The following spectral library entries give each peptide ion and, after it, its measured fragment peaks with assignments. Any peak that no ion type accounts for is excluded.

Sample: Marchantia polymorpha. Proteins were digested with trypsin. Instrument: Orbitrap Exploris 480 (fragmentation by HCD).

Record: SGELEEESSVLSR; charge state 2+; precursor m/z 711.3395
145.060(432) [b2]
175.119(209) [y1]
187.071(158) [internal-GE]
215.139(158) [internal-EL-CO]
241.081(49) [internal-EE-H2O]
243.133(261) [internal-EL]
245.124(60) [y2-NH3]
246.108(100) [a3]
256.092(78) [b3-H2O]
259.091(70) [internal-EE]
262.150(233) [y2]
274.103(948) [b3]
300.155(83) [internal-GEL]
372.175(51) [internal-ELE]
375.234(166) [y3]
387.186(113) [b4]
474.301(83) [y4]
516.229(66) [b5]
561.335(181) [y5]
648.367(513) [y6]
759.399(60) [y7-H2O]
777.408(555) [y7]
888.442(132) [y8-H2O]
906.451(1000) [y8]
1017.484(219) [y9-H2O]
1035.493(993) [y9]
1148.576(328) [y10]
How sure: 99%

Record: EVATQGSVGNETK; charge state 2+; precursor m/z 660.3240
129.102(65) [y1-H2O]
130.086(48) [y1-NH3]
145.097(137) [internal-AT-CO]
147.113(89) [y1]
155.081(130) [internal-AT-H2O]
173.092(156) [internal-AT]
186.087(25) [internal-QG]
201.123(962) [a2]
211.107(144) [b2-H2O]
212.102(41) [internal-TQ-H2O]
229.118(404) [b2]
230.112(112) [internal-TQ]
230.149(32) [y2-H2O]
248.160(193) [y2]
282.144(160) [b3-H2O]
283.139(67) [internal-ATQ-H2O]
300.155(131) [b3]
301.114(38) [internal-GNE]
301.149(38) [internal-ATQ]
359.192(61) [y3-H2O]
377.203(49) [y3]
383.191(160) [b4-H2O]
400.218(26) [internal-VATQ]
401.202(32) [b4]
451.222(102) [y9-H2O²⁺]
460.227(32) [y9²⁺]
491.246(76) [y4]
501.744(25) [y10-H2O²⁺]
511.250(28) [b5-H2O]
530.257(26) [y5-H2O]
531.239(33) [y5-NH3]
537.263(60) [y11-H2O²⁺]
548.266(505) [y5]
568.273(30) [b6-H2O]
647.335(208) [y6]
734.367(228) [y7]
773.382(70) [y8-H2O]
774.364(56) [y8-NH3]
791.388(1000) [y8]
901.437(80) [y9-H2O]
902.420(375) [y9-NH3]
919.446(219) [y9]
1002.481(34) [y10-H2O]
1020.494(319) [y10]
1073.520(58) [y11-H2O]
1091.531(371) [y11]
How sure: 99%

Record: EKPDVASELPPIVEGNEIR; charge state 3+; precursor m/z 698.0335
175.119(152) [y1]
183.149(152) [internal-LP-CO]
195.112(52) [internal-PP]
201.123(33) [internal-VE-CO]
211.144(150) [internal-LP]
213.086(111) [internal-PD]
229.117(36) [internal-VE]
240.134(127) [b2-H2O]
258.145(51) [b2]
288.118(59) [internal-ASE]
288.202(200) [y2]
308.197(117) [internal-LPP]
312.155(100) [b6-NH3²⁺]
330.165(32) [internal-SEL]
355.198(50) [b3]
383.191(102) [internal-PDVA]
401.203(48) [internal-ASEL]
407.265(58) [internal-PPIV]
452.212(37) [b4-H2O]
470.223(34) [b4]
513.782(201) [y9²⁺]
531.288(34) [y4]
533.773(38) [b10²⁺]
536.307(64) [internal-PPIVE]
551.280(31) [b5-H2O]
562.308(1000) [y10²⁺]
569.290(60) [b5]
588.309(345) [y5]
599.263(125) [internal-PDVASE]
640.333(60) [b6]
717.351(376) [y6]
816.420(638) [y7]
838.391(118) [b8-H2O]
856.405(281) [b8]
929.505(202) [y8]
941.494(51) [a9]
951.476(92) [b9-H2O]
969.485(311) [b9]
1009.533(36) [y9-NH3]
1026.556(756) [y9]
1106.590(49) [y10-NH3]
1123.612(395) [y10]
How sure: 99%

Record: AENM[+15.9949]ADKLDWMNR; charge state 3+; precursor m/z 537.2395
159.091(263) [immonium W]
173.092(1000) [a2]
175.119(243) [y1]
201.087(425) [b2]
244.129(102) [internal-DK]
262.085(246) [internal-NM[+15.9949]]
272.135(71) [y2-NH3]
289.161(221) [y2]
295.131(99) [y4-NH3²⁺]
303.645(43) [y4²⁺]
315.130(109) [b3]
315.165(57) [internal-ADK]
333.123(46) [internal-NM[+15.9949]A]
403.176(82) [y3-NH3]
420.202(528) [y3]
428.249(42) [internal-ADKL]
448.150(64) [internal-NM[+15.9949]AD]
481.747(121) [y7²⁺]
539.258(158) [y8²⁺]
574.777(211) [y9²⁺]
589.255(46) [y4-NH3]
606.281(943) [y4]
616.296(120) [y10-CH4SO²⁺]
648.297(151) [y10²⁺]
673.317(236) [y11-CH4SO²⁺]
696.806(103) [y11-NH3²⁺]
704.281(49) [y5-NH3]
705.319(144) [y11²⁺]
721.307(915) [y5]
760.835(56) [y12-H2O²⁺]
834.391(616) [y6]
962.483(185) [y7]
1077.510(256) [y8]
1148.550(249) [y9]
How sure: 99%

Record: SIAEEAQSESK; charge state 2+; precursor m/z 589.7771
129.102(27) [y1-H2O]
147.113(30) [y1]
173.092(75) [internal-AE-CO]
173.128(1000) [a2]
183.076(18) [internal-AE-H2O]
200.103(27) [internal-AQ]
201.087(111) [internal-AE]
201.123(292) [b2]
216.134(17) [y2-H2O]
234.145(75) [y2]
259.092(19) [internal-EE]
272.160(64) [b3]
311.134(20) [internal-EAQ-H2O]
312.118(17) [internal-AEE-H2O]
329.144(19) [internal-EAQ]
330.129(48) [internal-AEE]
345.176(30) [y3-H2O]
363.186(32) [y3]
401.166(25) [internal-AEEA]
432.208(14) [y4-H2O]
450.219(133) [y4]
561.249(37) [y5-NH3]
578.277(62) [y5]
649.314(141) [y6]
760.345(36) [y7-H2O]
778.356(175) [y7]
889.389(37) [y8-H2O]
907.399(140) [y8]
960.426(33) [y9-H2O]
961.416(19) [y9-NH3]
978.436(424) [y9]
How sure: 99%